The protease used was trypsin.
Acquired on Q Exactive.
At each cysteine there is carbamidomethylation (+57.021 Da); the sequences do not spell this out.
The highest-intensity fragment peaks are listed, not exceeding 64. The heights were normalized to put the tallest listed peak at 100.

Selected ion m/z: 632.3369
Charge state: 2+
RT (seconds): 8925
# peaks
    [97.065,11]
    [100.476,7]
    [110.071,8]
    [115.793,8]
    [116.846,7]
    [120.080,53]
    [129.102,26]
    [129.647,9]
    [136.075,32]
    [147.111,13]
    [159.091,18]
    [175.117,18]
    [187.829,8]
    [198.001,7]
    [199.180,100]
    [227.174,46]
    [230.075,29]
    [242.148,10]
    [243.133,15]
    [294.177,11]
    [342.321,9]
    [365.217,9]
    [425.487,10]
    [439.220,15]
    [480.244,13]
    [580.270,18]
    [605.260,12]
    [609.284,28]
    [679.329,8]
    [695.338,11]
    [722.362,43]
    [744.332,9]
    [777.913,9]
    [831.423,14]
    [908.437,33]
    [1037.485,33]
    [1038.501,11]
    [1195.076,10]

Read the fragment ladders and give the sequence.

Neutral precursor mass: 1262.659 Da, from m/z 632.3369 at charge 2+.

y fragments, read from the C-terminus, starting with one water and one proton (19.018):
y1 147.111: +128.093 = K
y2 294.177: +147.066 = F
y3 365.217: +71.040 = A
y4 480.244: +115.027 = D
y5 609.284: +129.040 = E
y6 722.362: +113.078 = L/I
y7 908.437: +186.075 = W
y8 1037.485: +129.048 = E
Whole peptide (MH+) minus the last y ion: 226.18 = maybe L/I + L/I

These singly charged ions give only part of the sequence: [gap 226.18]EWLEDAFK. Mass does not tell L from I, so L stands for either.

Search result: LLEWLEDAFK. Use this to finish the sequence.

The gap of 226.18 is LL, calculated 226.168.
Peptide mass: 1262.655 Da (calculated).

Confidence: confident
Annotated peaks: {"199.18": "a2", "120.08": "immonium F", "227.17": "b2", "722.36": "y6", "908.44": "y7", "1037.49": "y8", "609.28": "y5", "129.10": "y1-H2O", "159.09": "immonium W", "243.13": "int LE", "480.24": "y4", "147.11": "y1", "294.18": "y2", "365.22": "y3"}